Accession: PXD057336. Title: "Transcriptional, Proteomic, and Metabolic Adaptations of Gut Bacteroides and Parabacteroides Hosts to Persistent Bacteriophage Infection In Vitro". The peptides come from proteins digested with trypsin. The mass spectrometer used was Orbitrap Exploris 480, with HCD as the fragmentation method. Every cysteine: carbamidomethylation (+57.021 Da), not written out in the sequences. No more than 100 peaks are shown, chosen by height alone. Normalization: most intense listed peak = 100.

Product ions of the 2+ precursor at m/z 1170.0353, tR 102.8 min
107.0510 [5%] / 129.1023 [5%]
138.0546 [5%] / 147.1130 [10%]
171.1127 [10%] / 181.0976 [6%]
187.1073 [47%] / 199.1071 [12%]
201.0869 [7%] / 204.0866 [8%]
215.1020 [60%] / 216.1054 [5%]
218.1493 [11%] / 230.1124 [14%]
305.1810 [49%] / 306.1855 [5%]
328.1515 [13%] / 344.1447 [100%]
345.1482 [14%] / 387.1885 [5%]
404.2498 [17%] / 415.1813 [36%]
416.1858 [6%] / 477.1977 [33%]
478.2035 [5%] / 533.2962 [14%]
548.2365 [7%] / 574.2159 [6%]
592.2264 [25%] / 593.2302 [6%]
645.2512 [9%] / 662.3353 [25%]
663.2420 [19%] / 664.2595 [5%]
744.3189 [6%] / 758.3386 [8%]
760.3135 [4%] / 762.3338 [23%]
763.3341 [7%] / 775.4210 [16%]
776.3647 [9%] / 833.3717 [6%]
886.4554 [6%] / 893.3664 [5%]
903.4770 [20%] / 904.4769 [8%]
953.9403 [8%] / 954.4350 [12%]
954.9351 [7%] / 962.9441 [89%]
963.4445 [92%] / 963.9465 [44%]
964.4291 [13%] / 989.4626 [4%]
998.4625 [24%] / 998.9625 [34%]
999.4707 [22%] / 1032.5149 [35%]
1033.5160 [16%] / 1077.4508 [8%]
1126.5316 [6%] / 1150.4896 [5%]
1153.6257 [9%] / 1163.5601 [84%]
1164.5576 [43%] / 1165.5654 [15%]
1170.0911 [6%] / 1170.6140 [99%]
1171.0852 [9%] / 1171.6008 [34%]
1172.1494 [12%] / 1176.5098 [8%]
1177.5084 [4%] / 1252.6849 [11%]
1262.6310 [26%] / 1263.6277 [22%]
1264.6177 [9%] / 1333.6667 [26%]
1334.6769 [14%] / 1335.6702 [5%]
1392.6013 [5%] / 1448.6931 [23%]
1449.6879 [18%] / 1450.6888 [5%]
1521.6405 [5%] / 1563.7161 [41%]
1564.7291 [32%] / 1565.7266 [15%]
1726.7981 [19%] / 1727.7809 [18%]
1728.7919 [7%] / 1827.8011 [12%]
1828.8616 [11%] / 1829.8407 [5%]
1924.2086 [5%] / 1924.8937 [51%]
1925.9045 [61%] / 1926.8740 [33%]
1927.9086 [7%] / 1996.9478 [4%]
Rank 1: DVEAPTYDDAVMEQIEEVSAK, confident
Modified residues: none
Matched intensity: 75%
Cleavages seen: 18 of 20
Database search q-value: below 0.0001
Neutral mass: 2338.056 Da
Stretches of unproven order: D1-V2, P5-T6
Annotated peaks:
  129.1023 y1-18
  147.1130 y1
  171.1127 int. AV
  181.0976 int. PT-18
  187.1073 a2
  199.1071 int. PT
  201.0869 int. EA
  215.1020 b2
  216.1054 b2 13C
  218.1493 y2
  305.1810 y3
  306.1855 y3 13C
  344.1447 b3
  345.1482 b3 13C
  387.1885 a4
  404.2498 y4
  415.1813 b4
  416.1858 b4 13C
  477.1977 int. PTYD
  478.2035 int. PTYD 13C
  533.2962 y5
  592.2264 int. PTYDD
  593.2302 int. PTYDD 13C
  662.3353 y6
  758.3386 b7-18
  775.4210 y7
  886.4554 y8-17
  903.4770 y8
  904.4769 y8 13C
  953.9403 y17-18^2
  954.4350 y17-17^2
  954.9351 y17-17^2 13C
  962.9441 y17^2
  963.4445 y17^2 13C
  963.9465 y17^2 13C2
  989.4626 y18-18^2
  998.4625 y18^2
  998.9625 y18^2 13C
  999.4707 y18^2 13C2
  1032.5149 y9
  1033.5160 y9 13C
  1163.5601 y10
  1164.5576 y10 13C
  1165.5654 y10 13C2
  1176.5098 b11
  1177.5084 b11 13C
  1262.6310 y11
  1263.6277 y11 13C
  1333.6667 y12
  1334.6769 y12 13C
  1335.6702 y12 13C2
  1448.6931 y13
  1449.6879 y13 13C
  1450.6888 y13 13C2
  1563.7161 y14
  1564.7291 y14 13C
  1565.7266 y14 13C2
  1726.7981 y15
  1924.8937 y17
  1925.9045 y17 13C